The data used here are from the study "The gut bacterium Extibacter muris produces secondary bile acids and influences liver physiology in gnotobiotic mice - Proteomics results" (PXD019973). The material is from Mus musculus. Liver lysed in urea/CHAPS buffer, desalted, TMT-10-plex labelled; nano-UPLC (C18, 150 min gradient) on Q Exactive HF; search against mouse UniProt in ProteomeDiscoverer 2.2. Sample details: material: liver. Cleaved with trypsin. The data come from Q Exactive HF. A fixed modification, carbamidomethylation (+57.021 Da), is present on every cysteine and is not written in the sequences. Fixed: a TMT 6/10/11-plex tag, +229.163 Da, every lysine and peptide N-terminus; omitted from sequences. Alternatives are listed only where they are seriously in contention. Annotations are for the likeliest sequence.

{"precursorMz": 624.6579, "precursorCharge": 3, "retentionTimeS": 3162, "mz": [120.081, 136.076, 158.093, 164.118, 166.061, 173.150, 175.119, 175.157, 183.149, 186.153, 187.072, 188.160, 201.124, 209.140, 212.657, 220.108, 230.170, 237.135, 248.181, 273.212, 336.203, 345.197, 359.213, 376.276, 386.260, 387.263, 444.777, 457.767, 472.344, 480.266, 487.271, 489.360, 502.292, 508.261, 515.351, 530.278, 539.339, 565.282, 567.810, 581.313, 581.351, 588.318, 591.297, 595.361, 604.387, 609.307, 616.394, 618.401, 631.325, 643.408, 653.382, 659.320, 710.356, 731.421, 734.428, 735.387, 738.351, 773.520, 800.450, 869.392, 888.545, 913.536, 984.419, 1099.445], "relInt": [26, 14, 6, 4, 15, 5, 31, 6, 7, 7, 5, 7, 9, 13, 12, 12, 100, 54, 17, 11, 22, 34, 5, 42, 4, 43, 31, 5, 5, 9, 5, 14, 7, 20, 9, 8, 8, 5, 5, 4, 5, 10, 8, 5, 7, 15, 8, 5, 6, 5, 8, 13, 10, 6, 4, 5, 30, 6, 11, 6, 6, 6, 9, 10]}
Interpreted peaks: 175.119 (y1 +R); 773.520 (y4 +LQK); 387.263 (y4^2+); 888.545 (y5 +D); 444.777 (y5^2+); 502.292 (y6^2+ +N[Deamidated]); 567.810 (y7^2+ +M); 345.197 (b1 +D); 508.261 (b2 +Y); 609.307 (b3 +T); 738.351 (b4 +E); 869.392 (b5 +M); 984.419 (b6 +N[Deamidated]); 1099.445 (b7 +D); 158.093 (y1-17); 515.351 (y2-17); 643.408 (y3-17); 591.297 (b3-18); 480.266 (a2); 581.313 (a3); 710.356 (a4); 136.076 (immonium Y); 230.170 (whole tag)
Peptide matches:
1) DYTEMN[Deamidated]DLQKR	0.99
Modified residues: deamidation on N6 | Calculated mass: 1870.9501 Da | Intensity explained: 49% | Bond coverage: 8 of 10 | Protein match: Glutathione peroxidase 1 (Gpx1, P11352) | Species: Mus musculus | Observed mass: 1870.952 Da | Residues the ladder does not order: L8-K10